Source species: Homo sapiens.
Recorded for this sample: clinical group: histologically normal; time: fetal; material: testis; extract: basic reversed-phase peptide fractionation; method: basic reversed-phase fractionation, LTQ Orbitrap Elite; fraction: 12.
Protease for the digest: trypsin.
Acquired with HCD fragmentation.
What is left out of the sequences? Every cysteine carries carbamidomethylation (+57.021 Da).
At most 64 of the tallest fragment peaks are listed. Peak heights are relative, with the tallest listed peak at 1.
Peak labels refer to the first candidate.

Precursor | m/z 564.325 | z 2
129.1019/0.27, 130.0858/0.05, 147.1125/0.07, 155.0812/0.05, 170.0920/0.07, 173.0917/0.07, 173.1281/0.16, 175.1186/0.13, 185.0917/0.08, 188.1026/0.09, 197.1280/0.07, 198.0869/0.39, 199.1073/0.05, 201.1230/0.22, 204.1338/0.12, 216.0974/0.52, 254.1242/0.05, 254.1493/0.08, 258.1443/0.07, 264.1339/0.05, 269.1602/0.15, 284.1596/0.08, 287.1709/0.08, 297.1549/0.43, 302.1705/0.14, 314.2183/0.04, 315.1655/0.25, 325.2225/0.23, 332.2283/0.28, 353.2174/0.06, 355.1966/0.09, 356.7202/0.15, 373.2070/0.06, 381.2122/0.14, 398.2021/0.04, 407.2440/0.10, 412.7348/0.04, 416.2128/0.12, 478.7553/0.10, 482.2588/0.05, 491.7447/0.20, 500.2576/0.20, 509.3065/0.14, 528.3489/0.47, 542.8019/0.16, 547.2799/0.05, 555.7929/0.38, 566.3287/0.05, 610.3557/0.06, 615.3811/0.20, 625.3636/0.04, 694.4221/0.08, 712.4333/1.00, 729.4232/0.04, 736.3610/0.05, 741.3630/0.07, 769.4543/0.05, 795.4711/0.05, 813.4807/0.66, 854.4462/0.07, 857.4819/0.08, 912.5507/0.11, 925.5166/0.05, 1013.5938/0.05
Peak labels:
147.1125 → y1
204.1338 → y2
332.2283 → y3
528.3489 → y5
615.3811 → y6
712.4333 → y7
356.7202 → y7++
813.4807 → y8
407.2440 → y8++
912.5507 → y9
1013.5938 → y10
216.0974 → b2
315.1655 → b3
416.2128 → b4
129.1019 → y1-H2O
130.0858 → y1-NH3
314.2183 → y3-H2O
694.4221 → y7-H2O
795.4711 → y8-H2O
198.0869 → b2-H2O
297.1549 → b3-H2O
398.2021 → b4-H2O
188.1026 → a2
287.1709 → a3
173.1281 → int TV-CO
185.0917 → int PS
197.1280 → int PV
199.1073 → int TP
201.1230 → int TV
284.1596 → int SPV
302.1705 → int TVT
325.2225 → int PVK
381.2122 → int PSPV
509.3065 → int PSPVK
566.3287 → int PSPVKG
Match: (+43.01)-ATVTPSPVKGK [high]
PTMs: carbamylation on the N-terminus | Intensity explained: 73% | Source protein: Nuclear ubiquitous casein and cyclin-dependent kinase substrate 1 (NUCKS1, Q9H1E3) | Stretches of unproven order: P7-V8